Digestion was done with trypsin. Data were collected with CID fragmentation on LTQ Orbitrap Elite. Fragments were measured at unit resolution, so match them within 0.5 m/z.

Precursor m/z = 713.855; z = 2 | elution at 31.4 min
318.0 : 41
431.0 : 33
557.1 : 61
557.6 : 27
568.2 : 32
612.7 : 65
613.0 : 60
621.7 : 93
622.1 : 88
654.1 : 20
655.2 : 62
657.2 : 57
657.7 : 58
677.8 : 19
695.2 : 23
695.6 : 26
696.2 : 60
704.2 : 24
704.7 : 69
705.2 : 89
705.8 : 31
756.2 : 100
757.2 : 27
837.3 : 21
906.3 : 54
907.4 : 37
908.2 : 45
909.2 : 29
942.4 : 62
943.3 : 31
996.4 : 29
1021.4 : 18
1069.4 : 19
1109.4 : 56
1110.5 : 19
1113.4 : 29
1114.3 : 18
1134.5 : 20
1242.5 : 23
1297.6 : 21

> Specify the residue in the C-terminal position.
It is lysine (K).

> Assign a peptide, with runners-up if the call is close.
IAEGNWTSHIGGGK, very high

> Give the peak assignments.
756.2 (y8), 621.7 (y12^2), 705.2 (p-18^2), 655.2 (y7), 942.4 (y9), 557.1 (y11^2), 657.7 (y13^2), 1109.4 (b10), 318.0 (y4), 431.0 (y5), 568.2 (y6), 943.3 (y9 isotope), 996.4 (b9), 1113.4 (y11), 757.2 (y8 isotope), 1242.5 (y12), 654.1 (b6-17), 1110.5 (b10 isotope), 1114.3 (y11 isotope)